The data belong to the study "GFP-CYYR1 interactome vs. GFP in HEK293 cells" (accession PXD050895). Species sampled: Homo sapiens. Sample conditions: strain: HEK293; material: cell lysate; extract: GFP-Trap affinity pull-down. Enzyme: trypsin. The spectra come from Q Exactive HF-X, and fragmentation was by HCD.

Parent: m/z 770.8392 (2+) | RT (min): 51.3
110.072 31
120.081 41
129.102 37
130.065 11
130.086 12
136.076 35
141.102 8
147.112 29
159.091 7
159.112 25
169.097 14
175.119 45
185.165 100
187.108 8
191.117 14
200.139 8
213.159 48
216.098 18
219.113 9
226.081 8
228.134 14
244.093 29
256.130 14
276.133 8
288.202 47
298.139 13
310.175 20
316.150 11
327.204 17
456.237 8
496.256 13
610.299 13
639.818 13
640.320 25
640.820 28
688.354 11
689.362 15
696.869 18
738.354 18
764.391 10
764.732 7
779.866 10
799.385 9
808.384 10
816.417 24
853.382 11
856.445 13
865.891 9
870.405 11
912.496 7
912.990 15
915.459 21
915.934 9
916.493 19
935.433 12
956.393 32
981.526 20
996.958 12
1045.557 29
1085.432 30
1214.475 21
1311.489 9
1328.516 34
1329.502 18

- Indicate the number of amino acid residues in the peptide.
  12 residues.

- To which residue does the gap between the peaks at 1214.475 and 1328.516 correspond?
  A gap of 114.041 fits asparagine (N), residue mass 114.043.

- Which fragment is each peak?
  147.112 [y1], 310.175 [y2], 496.256 [y3], 610.299 [y4], 738.354 [y5], 853.382 [y6], 956.393 [y7], 1085.432 [y8], 1214.475 [y9], 1328.516 [y10], 213.159 [b2], 327.204 [b3], 129.102 [y1-H2O], 130.086 [y1-NH3], 1311.489 [y10-NH3], 185.165 [a2], 136.076 [Y immonium], 159.091 [W immonium]

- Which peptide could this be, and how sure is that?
  VLNEECDQNWYK
Reliability: firm
Could also be: none found